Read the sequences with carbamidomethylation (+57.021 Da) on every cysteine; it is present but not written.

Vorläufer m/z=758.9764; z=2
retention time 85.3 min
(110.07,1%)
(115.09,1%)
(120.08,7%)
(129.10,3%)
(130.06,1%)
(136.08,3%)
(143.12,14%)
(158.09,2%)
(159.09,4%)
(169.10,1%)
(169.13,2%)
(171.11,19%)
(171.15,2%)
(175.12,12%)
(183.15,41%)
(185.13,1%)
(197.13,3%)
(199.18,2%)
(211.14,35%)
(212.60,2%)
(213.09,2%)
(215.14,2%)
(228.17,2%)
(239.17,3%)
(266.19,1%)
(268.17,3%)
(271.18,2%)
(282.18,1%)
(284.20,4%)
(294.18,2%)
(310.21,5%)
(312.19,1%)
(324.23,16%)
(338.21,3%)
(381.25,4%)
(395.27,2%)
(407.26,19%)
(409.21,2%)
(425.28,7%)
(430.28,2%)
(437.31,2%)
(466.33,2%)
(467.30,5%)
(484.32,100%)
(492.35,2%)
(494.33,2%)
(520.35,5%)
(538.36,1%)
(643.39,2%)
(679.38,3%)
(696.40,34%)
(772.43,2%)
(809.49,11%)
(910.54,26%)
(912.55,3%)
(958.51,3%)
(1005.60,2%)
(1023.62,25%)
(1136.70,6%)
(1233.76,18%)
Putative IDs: {"AVLPIITIPDPVLR": "confident"}
PTMs: none | Chemical formula: C72H125N17O18 | Explained intensity: 83% | Bonds covered: 9 of 13 | Order taken from the database: A1-V2, P9-D10, P11-L13
Labelled peaks: 175.12 [y1+]; 484.32 [y4+]; 696.40 [y6+]; 809.49 [y7+]; 910.54 [y8+]; 1023.62 [y9+]; 1136.70 [y10+]; 1233.76 [y11+]; 171.11 [b2+]; 284.20 [b3+]; 381.25 [b4+]; 494.33 [b5+]; 158.09 [y1-NH3+]; 271.18 [y2-NH3+]; 467.30 [y4-NH3+]; 679.38 [y6-NH3+]; 1005.60 [y9-H2O+]; 266.19 [b3-H2O+]; 143.12 [a2+]; 169.13 [int(PV-CO)]; 183.15 [int(LP-CO)]; 197.13 [int(PV)]; 211.14 [int(LP)]; 213.09 [int(PD)]; 215.14 [int(IT)]; 294.18 [int(TIP-H2O)]; 310.21 [int(VLP)]; 312.19 [int(TIP)]; 324.23 [int(LPI)]; 409.21 [int(PDPV)]; 425.28 [int(PIIT)]; 437.31 [int(LPII)]; 538.36 [int(PIITI)]

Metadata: Organism(s): Hyphomicrobium sp. MC8b. Cell pellets lysed in LDS buffer with bead beating; short SDS-PAGE, single gel band in-gel trypsin digestion; nanoLC C18 90-min gradient on Q Exactive HF, Top20 data-dependent HCD, label-free quantification. Experimental condition: strain: MC8b; material: cells; medium: mineral minimal medium; time: exponential phase; genome: PRJEB40967. The protein sample was treated with trypsin for digestion. Instrument used: Q Exactive HF.